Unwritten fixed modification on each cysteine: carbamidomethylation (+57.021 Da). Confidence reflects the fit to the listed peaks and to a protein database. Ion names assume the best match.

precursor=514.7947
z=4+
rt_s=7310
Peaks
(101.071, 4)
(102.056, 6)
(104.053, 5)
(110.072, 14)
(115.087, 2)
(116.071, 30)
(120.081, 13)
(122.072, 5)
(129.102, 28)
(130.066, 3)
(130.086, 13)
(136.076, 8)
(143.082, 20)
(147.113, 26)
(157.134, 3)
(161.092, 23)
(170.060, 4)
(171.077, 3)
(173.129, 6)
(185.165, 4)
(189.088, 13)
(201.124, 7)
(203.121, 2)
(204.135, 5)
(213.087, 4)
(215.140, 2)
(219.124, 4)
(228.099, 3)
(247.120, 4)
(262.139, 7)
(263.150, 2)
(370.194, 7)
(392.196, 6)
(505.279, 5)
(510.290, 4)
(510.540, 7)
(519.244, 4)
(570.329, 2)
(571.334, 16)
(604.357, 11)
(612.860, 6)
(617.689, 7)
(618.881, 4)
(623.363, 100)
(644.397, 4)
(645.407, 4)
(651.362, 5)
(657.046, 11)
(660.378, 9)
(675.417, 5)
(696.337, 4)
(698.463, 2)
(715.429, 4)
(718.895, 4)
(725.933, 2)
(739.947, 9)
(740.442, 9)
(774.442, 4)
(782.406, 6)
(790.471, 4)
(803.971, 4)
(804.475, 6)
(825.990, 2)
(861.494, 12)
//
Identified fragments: 147.113 [y1], 262.139 [y2], 519.244 [y4], 571.334 [y14(3+)], 604.357 [y15(3+)], 623.363 [y16(3+)], 657.046 [y17(3+)], 189.088 [b2], 129.102 [y1-18], 130.086 [y1-17], 171.077 [b2-18], 228.099 [b3-18], 161.092 [a2], 510.290 [prec-18(4+)], 510.540 [prec-17(4+)], 173.129 [int. TV-28], 201.124 [int. TV], 101.071 [immonium Q], 102.056 [immonium E]
Rank 1: STGVVRLNTVRQIIEQDK
ID confidence: very likely, 90%
Mods: none; Mass error: +2.9 ppm; Intensity explained: 52%; Cleavages seen: 7 of 17; Protein match: Tight junction protein 2 (TJP2, Q9UDY2)

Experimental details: Sample from Homo sapiens. Conditions of this sample: method: Q Exactive, LC-MS/MS. The digesting enzyme was trypsin. Fragmentation was carried out by HCD.